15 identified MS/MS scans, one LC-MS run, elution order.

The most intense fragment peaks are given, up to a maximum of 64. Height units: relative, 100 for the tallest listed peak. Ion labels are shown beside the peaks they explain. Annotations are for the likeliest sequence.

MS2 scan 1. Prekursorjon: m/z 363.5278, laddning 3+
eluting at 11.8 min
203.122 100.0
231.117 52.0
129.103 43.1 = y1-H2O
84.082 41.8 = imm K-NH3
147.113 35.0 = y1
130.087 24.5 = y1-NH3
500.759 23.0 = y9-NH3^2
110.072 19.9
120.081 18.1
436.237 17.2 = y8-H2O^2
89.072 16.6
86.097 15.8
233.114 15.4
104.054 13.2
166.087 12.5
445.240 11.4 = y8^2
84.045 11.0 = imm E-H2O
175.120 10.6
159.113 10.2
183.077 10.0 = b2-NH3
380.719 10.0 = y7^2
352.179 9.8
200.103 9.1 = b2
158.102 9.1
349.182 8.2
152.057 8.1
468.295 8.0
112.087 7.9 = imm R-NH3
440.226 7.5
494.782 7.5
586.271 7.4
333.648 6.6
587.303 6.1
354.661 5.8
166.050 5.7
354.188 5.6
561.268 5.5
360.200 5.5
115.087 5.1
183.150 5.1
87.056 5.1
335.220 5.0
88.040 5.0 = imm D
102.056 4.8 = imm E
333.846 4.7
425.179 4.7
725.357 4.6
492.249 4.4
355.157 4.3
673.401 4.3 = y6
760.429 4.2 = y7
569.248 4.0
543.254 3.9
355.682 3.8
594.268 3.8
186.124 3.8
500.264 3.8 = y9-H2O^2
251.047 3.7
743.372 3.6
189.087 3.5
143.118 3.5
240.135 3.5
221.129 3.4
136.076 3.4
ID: AQESGDRVVK
Confidence: 0.90

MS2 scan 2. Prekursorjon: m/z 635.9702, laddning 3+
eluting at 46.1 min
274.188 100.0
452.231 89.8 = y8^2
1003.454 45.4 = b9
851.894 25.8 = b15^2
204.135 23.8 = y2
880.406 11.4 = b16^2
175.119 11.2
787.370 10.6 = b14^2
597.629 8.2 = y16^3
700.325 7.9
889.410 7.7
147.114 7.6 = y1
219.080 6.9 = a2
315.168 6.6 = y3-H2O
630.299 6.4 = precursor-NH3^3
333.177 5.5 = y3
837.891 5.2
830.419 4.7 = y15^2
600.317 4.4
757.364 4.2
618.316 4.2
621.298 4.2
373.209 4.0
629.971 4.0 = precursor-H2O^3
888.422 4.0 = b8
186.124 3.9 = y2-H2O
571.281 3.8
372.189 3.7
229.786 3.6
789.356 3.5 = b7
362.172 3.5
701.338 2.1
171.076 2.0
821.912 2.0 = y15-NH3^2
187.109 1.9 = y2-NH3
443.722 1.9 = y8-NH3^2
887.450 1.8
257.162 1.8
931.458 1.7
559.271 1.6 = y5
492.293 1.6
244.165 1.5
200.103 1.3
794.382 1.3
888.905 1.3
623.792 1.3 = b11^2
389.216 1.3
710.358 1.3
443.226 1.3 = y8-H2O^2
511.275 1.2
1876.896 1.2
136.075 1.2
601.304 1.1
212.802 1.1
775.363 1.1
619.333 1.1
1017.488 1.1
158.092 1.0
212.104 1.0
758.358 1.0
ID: DMESRAVVDSRTPEEGK
Confidence: 0.99

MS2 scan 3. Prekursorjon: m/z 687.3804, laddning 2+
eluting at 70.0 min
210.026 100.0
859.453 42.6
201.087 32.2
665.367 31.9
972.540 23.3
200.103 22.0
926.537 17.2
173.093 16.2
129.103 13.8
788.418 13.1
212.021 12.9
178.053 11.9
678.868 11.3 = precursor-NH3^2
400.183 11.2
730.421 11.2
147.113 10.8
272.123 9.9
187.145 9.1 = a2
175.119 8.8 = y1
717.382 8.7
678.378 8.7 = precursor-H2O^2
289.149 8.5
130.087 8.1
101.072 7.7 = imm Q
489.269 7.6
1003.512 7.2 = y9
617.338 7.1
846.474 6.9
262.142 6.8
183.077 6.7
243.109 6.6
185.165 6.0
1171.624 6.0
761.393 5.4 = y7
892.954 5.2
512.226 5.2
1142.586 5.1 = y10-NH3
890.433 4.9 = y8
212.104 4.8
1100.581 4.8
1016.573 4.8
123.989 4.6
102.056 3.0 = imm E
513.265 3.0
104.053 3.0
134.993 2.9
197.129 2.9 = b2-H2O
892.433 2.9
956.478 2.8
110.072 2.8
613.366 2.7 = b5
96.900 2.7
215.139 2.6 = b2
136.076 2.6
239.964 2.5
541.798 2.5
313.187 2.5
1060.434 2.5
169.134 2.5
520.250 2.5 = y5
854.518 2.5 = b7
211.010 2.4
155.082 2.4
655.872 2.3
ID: TIRLELQGSNSR
Confidence: 0.90

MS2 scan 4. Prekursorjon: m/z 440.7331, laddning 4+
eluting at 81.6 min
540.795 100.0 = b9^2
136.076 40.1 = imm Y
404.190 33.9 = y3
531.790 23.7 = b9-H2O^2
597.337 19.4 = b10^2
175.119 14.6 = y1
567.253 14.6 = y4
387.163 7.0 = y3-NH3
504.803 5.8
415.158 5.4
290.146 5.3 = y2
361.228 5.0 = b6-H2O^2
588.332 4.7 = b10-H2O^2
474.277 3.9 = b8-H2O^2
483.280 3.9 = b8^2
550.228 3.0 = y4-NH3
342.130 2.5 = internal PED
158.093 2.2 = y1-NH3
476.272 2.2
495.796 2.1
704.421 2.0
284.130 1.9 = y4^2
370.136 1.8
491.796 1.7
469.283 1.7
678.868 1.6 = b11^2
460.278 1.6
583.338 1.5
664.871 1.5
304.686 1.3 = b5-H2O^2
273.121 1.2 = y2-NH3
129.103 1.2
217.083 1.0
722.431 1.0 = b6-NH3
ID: EAIRRLPEDLYNDR
Confidence: 0.90

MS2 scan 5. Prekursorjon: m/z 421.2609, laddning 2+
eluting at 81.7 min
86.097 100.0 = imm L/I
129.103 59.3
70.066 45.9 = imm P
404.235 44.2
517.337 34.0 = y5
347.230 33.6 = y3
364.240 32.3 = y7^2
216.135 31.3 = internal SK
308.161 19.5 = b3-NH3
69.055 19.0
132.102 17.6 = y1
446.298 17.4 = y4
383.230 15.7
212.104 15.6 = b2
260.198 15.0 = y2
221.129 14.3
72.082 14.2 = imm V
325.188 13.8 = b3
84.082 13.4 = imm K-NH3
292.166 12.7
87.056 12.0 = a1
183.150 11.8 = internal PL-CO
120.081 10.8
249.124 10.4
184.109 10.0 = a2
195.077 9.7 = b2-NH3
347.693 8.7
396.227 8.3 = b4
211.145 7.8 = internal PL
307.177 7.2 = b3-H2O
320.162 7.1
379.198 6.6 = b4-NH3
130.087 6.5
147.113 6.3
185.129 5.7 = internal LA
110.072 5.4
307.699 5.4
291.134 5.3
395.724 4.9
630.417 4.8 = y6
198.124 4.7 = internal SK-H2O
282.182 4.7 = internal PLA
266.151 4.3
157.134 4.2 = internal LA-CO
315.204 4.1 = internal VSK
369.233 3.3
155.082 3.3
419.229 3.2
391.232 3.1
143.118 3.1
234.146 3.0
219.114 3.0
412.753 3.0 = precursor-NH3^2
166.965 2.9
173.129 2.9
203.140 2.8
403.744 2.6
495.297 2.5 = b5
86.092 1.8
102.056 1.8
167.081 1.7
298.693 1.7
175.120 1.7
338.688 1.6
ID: NPLAVSKI
Confidence: 0.99

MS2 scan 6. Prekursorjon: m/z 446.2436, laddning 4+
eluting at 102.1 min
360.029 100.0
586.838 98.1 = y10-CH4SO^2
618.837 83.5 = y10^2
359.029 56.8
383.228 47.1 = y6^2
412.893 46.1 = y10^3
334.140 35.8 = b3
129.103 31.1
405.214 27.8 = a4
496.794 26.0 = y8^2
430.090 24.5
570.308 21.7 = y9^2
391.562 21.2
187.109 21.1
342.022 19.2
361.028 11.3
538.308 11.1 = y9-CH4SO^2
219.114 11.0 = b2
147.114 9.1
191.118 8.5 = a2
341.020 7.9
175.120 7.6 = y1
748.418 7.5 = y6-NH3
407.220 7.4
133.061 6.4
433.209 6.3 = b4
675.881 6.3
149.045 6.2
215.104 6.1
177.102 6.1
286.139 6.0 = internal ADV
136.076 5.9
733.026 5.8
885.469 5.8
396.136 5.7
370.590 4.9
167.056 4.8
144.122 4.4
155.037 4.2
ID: FADVIPM[+15.9949]NLPHRVTR
Confidence: 0.99

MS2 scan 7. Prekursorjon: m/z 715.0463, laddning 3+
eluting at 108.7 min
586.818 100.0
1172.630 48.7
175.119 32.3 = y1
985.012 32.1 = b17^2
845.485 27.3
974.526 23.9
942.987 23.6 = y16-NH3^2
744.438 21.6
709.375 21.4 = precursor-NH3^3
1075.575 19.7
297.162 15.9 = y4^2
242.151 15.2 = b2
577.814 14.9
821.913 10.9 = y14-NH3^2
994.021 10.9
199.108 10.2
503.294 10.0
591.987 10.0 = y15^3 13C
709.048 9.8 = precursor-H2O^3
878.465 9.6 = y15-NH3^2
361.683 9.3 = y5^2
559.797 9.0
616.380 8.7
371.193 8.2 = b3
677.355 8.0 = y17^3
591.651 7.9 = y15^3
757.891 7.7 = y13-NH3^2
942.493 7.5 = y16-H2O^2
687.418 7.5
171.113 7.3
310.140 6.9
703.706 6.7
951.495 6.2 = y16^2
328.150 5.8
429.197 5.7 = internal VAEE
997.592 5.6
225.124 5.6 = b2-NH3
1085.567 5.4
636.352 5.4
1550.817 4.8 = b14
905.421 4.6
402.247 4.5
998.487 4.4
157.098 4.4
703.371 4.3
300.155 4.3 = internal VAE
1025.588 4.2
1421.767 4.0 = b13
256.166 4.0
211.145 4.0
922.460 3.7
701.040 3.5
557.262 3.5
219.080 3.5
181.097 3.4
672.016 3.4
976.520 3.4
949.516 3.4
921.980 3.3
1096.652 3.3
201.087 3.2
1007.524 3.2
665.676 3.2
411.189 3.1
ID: LQELQGRLSPVAEEFRDR
Confidence: 0.90
Looks chimeric with: VGVPTETGALTLNR/2 at m/z 714.40, with b2 157.098, b3 256.166, y3 402.247, y4 503.294, y5 616.380, y6 687.418, y7 744.438, y8 845.485, y9 974.526, y10 1075.575, y11 1172.630

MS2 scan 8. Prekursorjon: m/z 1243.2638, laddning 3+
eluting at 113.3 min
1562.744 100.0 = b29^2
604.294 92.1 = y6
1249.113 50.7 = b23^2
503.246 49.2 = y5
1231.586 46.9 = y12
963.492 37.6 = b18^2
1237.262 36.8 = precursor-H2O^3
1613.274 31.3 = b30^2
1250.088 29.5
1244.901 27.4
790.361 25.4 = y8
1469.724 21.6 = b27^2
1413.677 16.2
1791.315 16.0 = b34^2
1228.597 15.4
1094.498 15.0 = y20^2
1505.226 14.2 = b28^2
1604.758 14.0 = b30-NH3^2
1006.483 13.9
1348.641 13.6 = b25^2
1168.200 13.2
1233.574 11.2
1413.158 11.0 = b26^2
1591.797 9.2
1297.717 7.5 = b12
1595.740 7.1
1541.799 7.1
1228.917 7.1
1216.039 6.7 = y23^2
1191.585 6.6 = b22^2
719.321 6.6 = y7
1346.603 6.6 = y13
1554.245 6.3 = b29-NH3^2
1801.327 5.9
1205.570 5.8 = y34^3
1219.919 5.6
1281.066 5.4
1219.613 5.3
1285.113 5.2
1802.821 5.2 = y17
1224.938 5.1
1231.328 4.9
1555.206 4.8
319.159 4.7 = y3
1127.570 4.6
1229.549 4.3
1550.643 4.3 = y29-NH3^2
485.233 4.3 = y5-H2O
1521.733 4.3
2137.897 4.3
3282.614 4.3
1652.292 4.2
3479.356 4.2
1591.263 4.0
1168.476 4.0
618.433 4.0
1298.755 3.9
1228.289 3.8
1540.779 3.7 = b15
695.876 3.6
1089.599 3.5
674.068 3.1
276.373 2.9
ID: ILISLATGNREEGGENRDQAQEDAQEIADTPSGDK
Confidence: 0.90

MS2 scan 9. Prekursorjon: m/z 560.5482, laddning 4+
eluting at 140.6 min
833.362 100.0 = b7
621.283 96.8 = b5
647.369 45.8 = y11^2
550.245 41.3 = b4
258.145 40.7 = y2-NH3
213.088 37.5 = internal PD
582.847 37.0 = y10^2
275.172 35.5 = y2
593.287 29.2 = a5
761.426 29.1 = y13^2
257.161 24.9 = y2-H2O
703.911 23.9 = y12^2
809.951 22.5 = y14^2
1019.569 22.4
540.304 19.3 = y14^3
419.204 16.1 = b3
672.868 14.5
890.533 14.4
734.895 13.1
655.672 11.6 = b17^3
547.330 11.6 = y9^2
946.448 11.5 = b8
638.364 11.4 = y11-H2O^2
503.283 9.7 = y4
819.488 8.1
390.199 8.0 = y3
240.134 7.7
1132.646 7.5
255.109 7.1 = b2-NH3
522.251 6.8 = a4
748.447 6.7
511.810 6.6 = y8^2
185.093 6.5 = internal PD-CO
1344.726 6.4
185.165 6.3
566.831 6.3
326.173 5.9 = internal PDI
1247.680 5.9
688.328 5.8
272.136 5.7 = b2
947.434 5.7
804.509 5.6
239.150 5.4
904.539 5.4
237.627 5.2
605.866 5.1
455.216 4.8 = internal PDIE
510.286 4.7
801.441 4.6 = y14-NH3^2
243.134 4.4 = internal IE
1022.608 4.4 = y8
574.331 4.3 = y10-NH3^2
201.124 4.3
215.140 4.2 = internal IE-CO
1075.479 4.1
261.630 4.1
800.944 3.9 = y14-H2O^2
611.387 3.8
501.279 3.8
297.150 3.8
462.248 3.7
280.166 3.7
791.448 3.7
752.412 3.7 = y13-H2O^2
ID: DRFMAPDIEAAHRLLLDQK
Confidence: 0.99

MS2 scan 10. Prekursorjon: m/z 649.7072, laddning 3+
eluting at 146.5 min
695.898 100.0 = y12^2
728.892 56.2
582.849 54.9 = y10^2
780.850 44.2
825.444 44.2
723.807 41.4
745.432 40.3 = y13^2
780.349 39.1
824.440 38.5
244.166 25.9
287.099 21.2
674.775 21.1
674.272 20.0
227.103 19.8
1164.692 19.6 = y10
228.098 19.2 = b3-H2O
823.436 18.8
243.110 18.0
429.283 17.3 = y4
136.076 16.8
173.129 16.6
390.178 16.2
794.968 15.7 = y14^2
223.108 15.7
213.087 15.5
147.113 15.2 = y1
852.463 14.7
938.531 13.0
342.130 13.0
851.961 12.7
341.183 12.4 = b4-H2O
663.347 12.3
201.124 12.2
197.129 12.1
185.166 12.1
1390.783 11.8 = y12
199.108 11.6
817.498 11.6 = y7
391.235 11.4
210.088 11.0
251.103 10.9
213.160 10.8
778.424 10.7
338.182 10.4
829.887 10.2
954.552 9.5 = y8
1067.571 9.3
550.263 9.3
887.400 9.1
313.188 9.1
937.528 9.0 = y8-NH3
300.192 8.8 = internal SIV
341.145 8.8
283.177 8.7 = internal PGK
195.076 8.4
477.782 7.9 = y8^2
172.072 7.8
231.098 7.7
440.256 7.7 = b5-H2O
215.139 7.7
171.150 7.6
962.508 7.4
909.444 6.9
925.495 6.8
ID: GTSIVVPEPLHFQLPGKK
Confidence: 0.90

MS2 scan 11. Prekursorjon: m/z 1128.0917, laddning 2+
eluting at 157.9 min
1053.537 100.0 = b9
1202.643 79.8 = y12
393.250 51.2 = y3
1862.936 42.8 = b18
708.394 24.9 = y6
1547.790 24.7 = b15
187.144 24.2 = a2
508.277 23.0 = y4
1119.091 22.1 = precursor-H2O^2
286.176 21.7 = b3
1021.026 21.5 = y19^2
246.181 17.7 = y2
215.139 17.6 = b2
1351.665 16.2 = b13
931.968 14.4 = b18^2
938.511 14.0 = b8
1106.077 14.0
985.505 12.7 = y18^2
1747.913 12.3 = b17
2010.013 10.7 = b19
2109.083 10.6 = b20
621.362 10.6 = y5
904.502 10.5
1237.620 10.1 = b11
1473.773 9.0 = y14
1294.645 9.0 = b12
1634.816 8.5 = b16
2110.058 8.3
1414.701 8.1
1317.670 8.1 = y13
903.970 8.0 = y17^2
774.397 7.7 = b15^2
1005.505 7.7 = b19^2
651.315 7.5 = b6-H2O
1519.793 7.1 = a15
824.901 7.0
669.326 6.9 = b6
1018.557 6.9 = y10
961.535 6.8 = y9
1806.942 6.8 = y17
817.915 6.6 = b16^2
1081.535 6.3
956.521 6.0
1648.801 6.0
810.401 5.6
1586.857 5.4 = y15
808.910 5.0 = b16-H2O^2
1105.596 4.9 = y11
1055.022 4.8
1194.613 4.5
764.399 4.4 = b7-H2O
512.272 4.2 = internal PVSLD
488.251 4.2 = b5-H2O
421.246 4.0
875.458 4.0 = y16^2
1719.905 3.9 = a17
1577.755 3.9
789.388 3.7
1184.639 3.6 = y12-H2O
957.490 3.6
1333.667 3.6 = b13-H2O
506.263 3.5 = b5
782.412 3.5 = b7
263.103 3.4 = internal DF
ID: TIAYGYIRDPSGGPVSLDFVK
Confidence: 0.99

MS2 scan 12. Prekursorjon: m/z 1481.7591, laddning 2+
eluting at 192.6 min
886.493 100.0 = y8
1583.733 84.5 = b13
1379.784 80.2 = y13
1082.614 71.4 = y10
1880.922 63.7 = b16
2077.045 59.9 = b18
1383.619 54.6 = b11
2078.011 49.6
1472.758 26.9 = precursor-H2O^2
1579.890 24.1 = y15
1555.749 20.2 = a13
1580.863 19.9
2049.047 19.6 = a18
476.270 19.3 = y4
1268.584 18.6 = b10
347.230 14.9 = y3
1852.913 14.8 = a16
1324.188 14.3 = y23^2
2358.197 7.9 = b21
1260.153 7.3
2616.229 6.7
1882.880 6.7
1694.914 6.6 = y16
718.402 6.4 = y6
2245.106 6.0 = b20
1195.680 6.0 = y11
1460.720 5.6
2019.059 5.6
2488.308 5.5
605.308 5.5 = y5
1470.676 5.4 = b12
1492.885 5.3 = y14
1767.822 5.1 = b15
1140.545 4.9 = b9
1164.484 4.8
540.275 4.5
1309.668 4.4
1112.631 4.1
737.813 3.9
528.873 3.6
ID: SVEERTFQYQDSLPSLPVPALEESLK
Confidence: 0.99

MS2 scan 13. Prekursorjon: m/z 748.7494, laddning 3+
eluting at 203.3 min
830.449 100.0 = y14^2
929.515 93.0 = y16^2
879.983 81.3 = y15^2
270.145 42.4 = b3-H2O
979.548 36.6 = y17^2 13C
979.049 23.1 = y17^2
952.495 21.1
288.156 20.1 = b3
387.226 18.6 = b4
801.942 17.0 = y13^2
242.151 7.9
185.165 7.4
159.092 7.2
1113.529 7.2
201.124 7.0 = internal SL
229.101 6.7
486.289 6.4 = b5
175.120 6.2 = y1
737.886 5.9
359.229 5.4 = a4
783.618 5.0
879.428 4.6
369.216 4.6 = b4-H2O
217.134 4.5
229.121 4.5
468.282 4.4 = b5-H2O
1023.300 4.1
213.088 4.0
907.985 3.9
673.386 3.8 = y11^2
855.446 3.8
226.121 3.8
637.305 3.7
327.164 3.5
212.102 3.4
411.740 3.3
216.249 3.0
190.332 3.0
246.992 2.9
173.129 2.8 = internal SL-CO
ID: SSLVVVGQEYLERLSPLAQR
Confidence: 0.90

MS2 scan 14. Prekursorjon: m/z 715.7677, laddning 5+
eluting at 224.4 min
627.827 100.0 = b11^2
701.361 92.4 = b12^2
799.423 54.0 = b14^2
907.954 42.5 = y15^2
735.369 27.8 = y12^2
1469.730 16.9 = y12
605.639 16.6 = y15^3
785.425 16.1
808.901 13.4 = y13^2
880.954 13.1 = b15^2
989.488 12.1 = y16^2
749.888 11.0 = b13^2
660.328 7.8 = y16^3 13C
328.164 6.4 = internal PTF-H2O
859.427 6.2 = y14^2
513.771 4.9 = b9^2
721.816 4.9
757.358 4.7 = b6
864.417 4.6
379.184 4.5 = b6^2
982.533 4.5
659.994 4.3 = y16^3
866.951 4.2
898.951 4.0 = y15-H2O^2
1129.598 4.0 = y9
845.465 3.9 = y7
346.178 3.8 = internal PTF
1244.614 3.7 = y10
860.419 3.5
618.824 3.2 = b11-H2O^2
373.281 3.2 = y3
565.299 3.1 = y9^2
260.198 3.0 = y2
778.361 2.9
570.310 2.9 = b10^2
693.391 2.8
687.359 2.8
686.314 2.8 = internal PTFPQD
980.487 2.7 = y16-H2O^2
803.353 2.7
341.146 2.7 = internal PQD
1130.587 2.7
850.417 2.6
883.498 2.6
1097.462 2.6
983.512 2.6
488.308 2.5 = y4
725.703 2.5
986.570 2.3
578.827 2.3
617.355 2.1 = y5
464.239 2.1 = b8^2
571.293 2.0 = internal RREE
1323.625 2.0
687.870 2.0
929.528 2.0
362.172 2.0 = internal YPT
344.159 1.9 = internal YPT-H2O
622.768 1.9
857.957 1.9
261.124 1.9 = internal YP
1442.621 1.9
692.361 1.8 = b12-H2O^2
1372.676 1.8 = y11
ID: ARREEDGIVLDFPVYPTFPQDFHEVEDLIK
Confidence: 0.90

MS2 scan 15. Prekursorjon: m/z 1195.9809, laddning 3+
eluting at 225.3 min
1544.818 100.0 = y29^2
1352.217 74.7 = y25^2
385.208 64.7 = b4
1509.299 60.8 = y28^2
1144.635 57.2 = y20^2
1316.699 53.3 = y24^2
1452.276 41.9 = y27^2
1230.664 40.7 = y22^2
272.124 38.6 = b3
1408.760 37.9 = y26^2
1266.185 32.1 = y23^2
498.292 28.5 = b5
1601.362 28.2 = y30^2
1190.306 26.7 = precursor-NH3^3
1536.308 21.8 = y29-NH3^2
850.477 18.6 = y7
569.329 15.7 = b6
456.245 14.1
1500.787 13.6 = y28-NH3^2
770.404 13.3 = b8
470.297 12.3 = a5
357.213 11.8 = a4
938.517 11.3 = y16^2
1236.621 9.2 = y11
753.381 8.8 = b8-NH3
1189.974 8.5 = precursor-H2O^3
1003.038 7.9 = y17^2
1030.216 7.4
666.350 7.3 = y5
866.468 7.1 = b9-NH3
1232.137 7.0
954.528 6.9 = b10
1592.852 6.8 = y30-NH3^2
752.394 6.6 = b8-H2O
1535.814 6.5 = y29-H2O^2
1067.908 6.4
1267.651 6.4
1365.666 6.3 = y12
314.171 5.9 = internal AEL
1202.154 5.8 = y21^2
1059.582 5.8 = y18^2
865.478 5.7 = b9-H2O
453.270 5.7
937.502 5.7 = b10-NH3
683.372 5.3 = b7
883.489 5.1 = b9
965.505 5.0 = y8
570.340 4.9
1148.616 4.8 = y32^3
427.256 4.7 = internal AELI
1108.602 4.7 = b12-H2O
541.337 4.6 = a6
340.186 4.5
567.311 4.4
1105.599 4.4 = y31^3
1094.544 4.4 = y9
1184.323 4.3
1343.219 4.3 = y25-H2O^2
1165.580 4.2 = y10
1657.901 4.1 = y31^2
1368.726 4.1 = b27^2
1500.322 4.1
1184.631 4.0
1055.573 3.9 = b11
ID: AAELIANSLATAGDGLIELRKLEAAEDIAYQLSR
Confidence: 0.99

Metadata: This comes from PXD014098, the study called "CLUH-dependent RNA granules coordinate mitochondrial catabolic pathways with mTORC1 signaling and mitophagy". In terms of species, the sample is from Mus musculus. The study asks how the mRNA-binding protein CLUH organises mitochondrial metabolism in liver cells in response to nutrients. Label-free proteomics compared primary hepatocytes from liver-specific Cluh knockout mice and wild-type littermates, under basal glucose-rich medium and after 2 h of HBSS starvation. Recorded for this sample: material: primary hepatocytes; genotype: liver-specific Cluh knockout. Enzyme used for proteolysis: trypsin. Instrument and fragmentation method: Q Exactive, HCD.